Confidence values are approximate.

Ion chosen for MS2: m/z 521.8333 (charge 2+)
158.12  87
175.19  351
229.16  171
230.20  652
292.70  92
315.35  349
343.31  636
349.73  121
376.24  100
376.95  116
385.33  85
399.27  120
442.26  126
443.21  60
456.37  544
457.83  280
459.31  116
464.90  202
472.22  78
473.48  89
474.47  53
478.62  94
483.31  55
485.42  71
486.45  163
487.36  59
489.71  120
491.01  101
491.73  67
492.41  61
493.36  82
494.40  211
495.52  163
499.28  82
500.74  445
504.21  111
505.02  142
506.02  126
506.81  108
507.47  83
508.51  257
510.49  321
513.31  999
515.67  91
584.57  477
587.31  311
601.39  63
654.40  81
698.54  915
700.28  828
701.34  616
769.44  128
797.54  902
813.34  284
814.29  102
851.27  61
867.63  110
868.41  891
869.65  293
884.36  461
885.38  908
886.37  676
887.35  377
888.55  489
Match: (tmt)-LLQNVAR, medium; (tmt)-ILQNVAR, very low
Observed mass: 1041.652 Da
Peak labels (top candidate): 158.12: y1-NH3, 175.19: y1, 229.16: y2-NH3, 230.20: y4^2, 315.35: a1, 343.31: b1, 442.26: y4-NH3, 456.37: b2, 459.31: y4, 584.57: b3, 587.31: y5, 698.54: b4, 700.28: y6, 797.54: b5

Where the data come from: Taxonomy: Homo sapiens. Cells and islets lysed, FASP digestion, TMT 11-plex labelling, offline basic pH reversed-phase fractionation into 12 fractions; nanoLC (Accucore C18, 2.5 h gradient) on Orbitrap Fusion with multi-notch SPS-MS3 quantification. The digesting enzyme was trypsin. For these measurements the instrument was Orbitrap Fusion and fragmentation was done by CID. Expect fragment mass errors of up to 0.5 m/z.